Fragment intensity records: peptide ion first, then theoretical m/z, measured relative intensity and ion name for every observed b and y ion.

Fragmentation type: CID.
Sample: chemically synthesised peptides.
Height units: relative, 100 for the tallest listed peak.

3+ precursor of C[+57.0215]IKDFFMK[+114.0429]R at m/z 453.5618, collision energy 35
175.119[8] (y1+), 209.132[2] (y2++), 274.122[4] (b2+), 274.652[17] (y3++), 332.660[5] (b5++)
348.187[16] (y4++), 402.217[4] (b3+), 406.194[21] (b6++), 417.257[70] (y2+), 421.721[27] (y5++)
471.714[7] (b7++), 479.234[2] (y6++), 517.244[21] (b4+), 543.282[25] (y7++), 548.297[100] (y3+)
592.783[8] (b8++), 599.824[4] (y8++), 664.312[21] (b5+), 695.366[6] (y4+), 811.381[21] (b6+)
942.421[1] (b7+)

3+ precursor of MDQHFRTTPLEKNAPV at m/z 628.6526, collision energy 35
215.139[22] (y2+), 247.075[3] (b2+), 286.176[3] (y3+), 375.133[3] (b3+), 385.724[1] (y7++)
400.219[2] (y4+), 408.185[6] (b6++), 434.250[42] (y8++), 458.708[7] (b7++), 484.774[8] (y9++)
509.232[30] (b8++), 512.192[9] (b4+), 528.314[10] (y5+), 535.298[10] (y10++), 557.759[9] (b9++)
613.349[10] (y11++), 614.301[17] (b10++), 657.357[11] (y6+), 659.261[8] (b5+), 678.822[18] (b11++)
686.883[37] (y12++), 742.869[9] (b12++), 755.412[42] (y13++), 770.441[9] (y7+), 799.891[7] (b13++)
815.362[5] (b6+), 819.442[13] (y14++), 835.409[100] (b14++), 867.493[56] (y8+), 876.955[18] (y15++)
916.409[2] (b7+), 968.541[1] (y9+), 1017.457[19] (b8+), 1069.589[1] (y10+), 1227.594[1] (b10+)
1356.636[2] (b11+)

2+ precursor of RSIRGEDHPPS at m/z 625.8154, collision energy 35
203.103[6] (y2+), 285.677[1] (b5++), 300.155[34] (y3+), 407.712[6] (b7++), 437.214[59] (y4+)
476.241[10] (b8++), 513.326[1] (b4+), 547.765[5] (y10++), 552.241[2] (y5+), 570.347[1] (b5+)
573.294[3] (b10++), 681.284[2] (y6+), 699.390[4] (b6+), 738.305[2] (y7+), 814.417[100] (b7+)
951.476[9] (b8+)

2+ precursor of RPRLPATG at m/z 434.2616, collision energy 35
177.087[27] (y2+), 254.161[50] (b2+), 262.177[5] (b4++), 310.703[9] (b5++), 345.177[55] (y4+)
346.222[41] (b6++), 356.211[27] (y7++), 396.746[59] (b7++), 410.262[23] (b3+), 458.261[18] (y5+)
523.346[23] (b4+), 614.362[27] (y6+), 711.415[100] (y7+)

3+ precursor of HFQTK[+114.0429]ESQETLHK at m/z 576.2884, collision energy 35
199.132[2] (y3++), 257.624[2] (b4++), 284.172[7] (y2+), 285.135[14] (b2+), 378.693[4] (b5++)
397.256[5] (y3+), 413.193[16] (b3+), 421.722[100] (y7++), 443.214[8] (b6++), 486.243[10] (y8++)
498.303[18] (y4+), 514.241[14] (b4+), 607.312[5] (y9++), 615.281[4] (b9++), 627.346[15] (y5+)
657.836[9] (y10++), 665.805[3] (b10++), 721.865[9] (y11++), 722.347[12] (b11++), 755.405[7] (y6+)
756.379[8] (b5+), 790.876[32] (b12++), 795.400[15] (y12++), 842.437[19] (y7+), 885.421[15] (b6+)
971.479[5] (y8+), 972.453[5] (b7+), 1443.686[1] (b11+)

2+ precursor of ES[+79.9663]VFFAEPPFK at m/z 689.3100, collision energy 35
294.181[2] (y2+), 297.048[2] (b2+), 391.234[4] (y3+), 396.117[3] (b3+), 418.221[2] (y7++)
488.287[100] (y4+), 491.755[4] (y8++), 541.289[4] (y9++), 543.185[8] (b4+), 617.329[36] (y5+)
624.789[15] (y10++), 761.291[2] (b6+), 835.435[22] (y7+), 890.333[8] (b7+), 982.503[8] (y8+)
987.386[1] (b8+), 1081.572[2] (y9+), 1231.507[2] (b10+), 1248.570[2] (y10+)

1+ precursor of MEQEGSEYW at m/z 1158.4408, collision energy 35
368.160[2] (y2+), 389.149[2] (b3+), 518.192[6] (b4+), 575.213[5] (b5+), 641.257[6] (y5+)
662.245[7] (b6+), 770.299[12] (y6+), 791.288[35] (b7+), 898.358[22] (y7+), 954.351[100] (b8+)

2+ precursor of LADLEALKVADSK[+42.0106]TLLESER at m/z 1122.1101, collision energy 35
391.194[2] (y3+), 413.239[2] (b4+), 520.236[5] (y4+), 542.282[5] (b5+), 610.312[2] (y10++)
613.319[12] (b6+), 613.835[1] (b12++), 633.320[4] (y5+), 695.365[2] (y12++), 726.403[11] (b7+)
746.404[9] (y6+), 749.412[2] (b14++), 759.412[5] (y13++), 815.954[5] (y14++), 847.452[12] (y7+)
851.473[7] (y15++), 854.498[6] (b8+), 862.496[4] (b16++), 915.994[9] (y16++), 927.017[3] (b17++)
953.567[24] (b9+), 970.533[4] (b18++), 972.536[33] (y17++), 1017.557[8] (y8+), 1024.604[13] (b10+)
1030.050[11] (y18++), 1065.568[5] (y19++), 1104.589[100] (y9+), 1139.631[25] (b11+), 1219.616[23] (y10+)
1226.663[4] (b12+), 1290.654[55] (y11+), 1389.722[45] (y12+), 1396.768[3] (b13+), 1497.816[6] (b14+)
1517.817[30] (y13+), 1630.901[8] (y14+), 1701.938[4] (y15+), 1723.984[7] (b16+), 1830.981[3] (y16+)
1853.027[4] (b17+)

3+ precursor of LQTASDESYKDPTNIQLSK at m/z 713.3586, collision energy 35
242.150[6] (b2+), 343.198[1] (b3+), 450.761[2] (y8++), 619.780[1] (b11++), 697.370[3] (y12++)
702.414[51] (y6+), 761.891[4] (y13++), 819.404[2] (y14++), 862.921[9] (y15++), 898.439[15] (y16++)
900.515[5] (y8+), 948.963[100] (y17++), 995.432[2] (b9+), 1012.992[1] (y18++), 1015.542[2] (y9+)

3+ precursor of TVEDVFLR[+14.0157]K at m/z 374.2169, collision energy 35
201.123[13] (b2+), 338.729[15] (y5++), 396.242[3] (y6++), 430.314[1] (y3+), 445.193[2] (b4+)
460.764[100] (y7++), 510.298[21] (y8++), 577.382[1] (y4+)

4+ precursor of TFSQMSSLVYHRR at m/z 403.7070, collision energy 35
175.119[7] (y1+), 249.123[29] (b2+), 310.847[11] (y7+++), 316.175[7] (y4++), 331.220[14] (y2+)
339.858[18] (y8+++), 365.709[29] (y5++), 383.538[21] (y9+++), 422.251[29] (y6++), 455.235[57] (y11+++)
464.214[46] (b4+), 465.767[100] (y7++), 468.279[4] (y3+), 504.258[14] (y12+++), 509.283[89] (y8++)
574.803[11] (y9++), 595.254[21] (b5+)

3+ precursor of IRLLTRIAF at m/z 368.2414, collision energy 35
166.086[23] (y1+), 237.123[4] (y2+), 248.684[4] (b4++), 253.658[1] (y4++), 299.208[3] (b5++)
304.182[4] (y5++), 350.207[8] (y3+), 360.724[2] (y6++), 377.258[6] (b6++), 383.277[3] (b3+)
433.800[13] (b7++), 469.319[100] (b8++), 495.316[4] (y8++), 496.361[3] (b4+), 506.309[3] (y4+)
607.356[10] (y5+)

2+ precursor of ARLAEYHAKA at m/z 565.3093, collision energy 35
218.150[7] (y2+), 228.146[1] (b2+), 289.187[6] (y3+), 412.267[2] (b4+), 421.219[32] (b7++)
426.246[3] (y4+), 451.740[2] (y8++), 456.738[40] (b8++), 520.785[100] (b9++), 529.791[16] (y9++)
541.309[24] (b5+), 589.309[10] (y5+), 704.373[10] (b6+), 718.352[2] (y6+), 789.389[1] (y7+)
841.432[29] (b7+), 902.473[3] (y8+), 912.469[33] (b8+)

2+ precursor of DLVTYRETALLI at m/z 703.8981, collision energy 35
229.118[2] (b2+), 245.186[9] (y2+), 328.187[2] (b3+), 358.270[3] (y3+), 429.307[4] (y4+)
525.267[7] (b9++), 581.809[68] (b10++), 589.843[4] (y10++), 592.298[1] (b5+), 638.351[100] (b11++)
646.385[3] (y11++), 659.397[4] (y6+), 748.399[2] (b6+), 815.499[2] (y7+), 877.441[7] (b7+)
978.562[9] (y8+), 1049.526[14] (b9+), 1079.609[5] (y9+), 1162.610[36] (b10+), 1275.694[2] (b11+)